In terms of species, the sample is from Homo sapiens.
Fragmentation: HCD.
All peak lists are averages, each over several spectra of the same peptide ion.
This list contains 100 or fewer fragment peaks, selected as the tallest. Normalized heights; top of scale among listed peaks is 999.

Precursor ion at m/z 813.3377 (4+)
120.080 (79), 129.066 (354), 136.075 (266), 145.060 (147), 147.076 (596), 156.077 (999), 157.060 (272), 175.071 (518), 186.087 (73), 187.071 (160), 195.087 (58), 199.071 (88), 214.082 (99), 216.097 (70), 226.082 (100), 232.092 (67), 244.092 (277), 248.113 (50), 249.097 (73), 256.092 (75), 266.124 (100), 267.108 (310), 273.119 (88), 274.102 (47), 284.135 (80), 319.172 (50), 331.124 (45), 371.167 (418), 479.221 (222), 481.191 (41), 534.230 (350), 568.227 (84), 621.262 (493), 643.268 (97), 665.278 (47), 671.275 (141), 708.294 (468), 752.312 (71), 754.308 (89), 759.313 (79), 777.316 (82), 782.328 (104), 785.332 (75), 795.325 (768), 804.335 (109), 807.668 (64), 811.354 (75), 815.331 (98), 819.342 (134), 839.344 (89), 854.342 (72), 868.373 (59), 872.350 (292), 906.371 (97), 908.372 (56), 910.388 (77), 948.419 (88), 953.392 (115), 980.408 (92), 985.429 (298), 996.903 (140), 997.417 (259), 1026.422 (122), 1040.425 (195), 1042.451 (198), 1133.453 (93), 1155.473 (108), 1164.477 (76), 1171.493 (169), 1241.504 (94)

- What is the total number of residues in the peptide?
  It has 33 residues.

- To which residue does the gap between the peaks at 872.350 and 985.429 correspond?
  The gap equals 113.079 and corresponds to leucine or isoleucine (L/I), which has a residue mass of 113.084.

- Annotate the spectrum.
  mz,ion
120.08,Imm-F
136.08,Imm-Y
145.06,internal SG
147.08,a2
156.08,y1
157.06,b2-H2O
175.07,b2
186.09,y3²⁺
187.07,internal GE
195.09,internal HG
214.08,internal SSG-H2O
216.10,internal QS
232.09,internal SSG
244.09,b3-H2O
256.09,internal GES-H2O
266.12,y2-H2O
267.11,y2-NH3
273.12,internal SGQ
274.10,internal GES
284.14,y2
331.12,b4-H2O
371.17,y3
479.22,internal FGHH
621.26,y5
671.28,b7
708.29,y6
754.31,y14²⁺
777.32,y7-H2O
795.33,y7
815.33,b9
819.34,b26³⁺
854.34,b10-H2O
872.35,b10
906.37,b29³⁺
953.39,y18²⁺
980.41,y9
985.43,b11
996.90,y19²⁺
997.42,y19²⁺+i
1040.43,y20²⁺
1042.45,b12
1133.45,y22²⁺
1155.47,b25-H2O²⁺
1164.48,b25²⁺
1171.49,b13
1241.50,y12

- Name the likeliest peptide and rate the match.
  SSSSGQHGSGLGESSGFGHHESSSGQSSSYSQH (0.99)

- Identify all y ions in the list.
  y1, y2, y3, y5, y6, y7, y9, y12, y14, y18, y19, y20 and y22.

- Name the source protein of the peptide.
  Hornerin (HRNR, Q86YZ3), residues 1151 to 1183.